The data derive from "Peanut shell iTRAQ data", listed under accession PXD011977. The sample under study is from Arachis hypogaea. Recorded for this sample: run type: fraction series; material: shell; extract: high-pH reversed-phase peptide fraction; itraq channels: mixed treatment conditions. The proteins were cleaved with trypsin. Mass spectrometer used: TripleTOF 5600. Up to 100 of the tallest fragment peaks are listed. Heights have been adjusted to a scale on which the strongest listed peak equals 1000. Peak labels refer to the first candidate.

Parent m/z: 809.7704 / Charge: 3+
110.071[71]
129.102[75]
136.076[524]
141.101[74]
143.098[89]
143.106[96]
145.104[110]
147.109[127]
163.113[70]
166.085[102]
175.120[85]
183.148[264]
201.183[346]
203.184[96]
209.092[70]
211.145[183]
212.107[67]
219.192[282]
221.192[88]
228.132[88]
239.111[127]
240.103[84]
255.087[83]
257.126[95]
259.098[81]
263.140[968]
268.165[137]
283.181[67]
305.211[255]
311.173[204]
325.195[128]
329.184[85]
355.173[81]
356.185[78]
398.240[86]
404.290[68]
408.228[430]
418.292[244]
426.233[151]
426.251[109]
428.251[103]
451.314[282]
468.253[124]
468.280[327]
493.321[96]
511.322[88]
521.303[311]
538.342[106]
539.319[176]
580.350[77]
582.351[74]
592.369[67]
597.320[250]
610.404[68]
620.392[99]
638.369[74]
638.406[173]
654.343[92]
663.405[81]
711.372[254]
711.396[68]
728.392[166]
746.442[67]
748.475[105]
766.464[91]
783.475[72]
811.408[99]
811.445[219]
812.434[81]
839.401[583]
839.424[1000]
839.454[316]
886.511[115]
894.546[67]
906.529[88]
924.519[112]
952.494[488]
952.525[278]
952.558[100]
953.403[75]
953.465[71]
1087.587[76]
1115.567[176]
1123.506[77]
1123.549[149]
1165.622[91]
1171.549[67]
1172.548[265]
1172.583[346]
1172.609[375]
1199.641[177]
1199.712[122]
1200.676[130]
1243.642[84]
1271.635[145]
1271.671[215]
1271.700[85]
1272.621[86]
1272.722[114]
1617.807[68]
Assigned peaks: 136.08 = Imm-Y; 166.09 = y1; 263.14 = y2; 268.17 = internal PLG; 305.21 = intact tag; 329.18 = internal LGGT; 468.28 = b1; 539.32 = internal PLGGTI; 597.32 = b2; 654.34 = b3; 711.37 = b4; 839.42 = b5; 924.52 = a6; 952.49 = b6; 1115.57 = b7; 1172.58 = b8; 1271.67 = b9
Top candidate: (itraq8)-YEGGQIYGVPLGGTIVQQPF
Est. probability: 99%
Modifications: an iTRAQ 8-plex tag on the N-terminus
Calculated monoisotopic mass: 2426.2789 Da
Intensity explained: 33%
Cleavages seen: 11 of 19
Measured neutral mass: 2426.289 Da
Peptide ends: one end was not made by the enzyme
Order not shown by the fragments: P10-Q18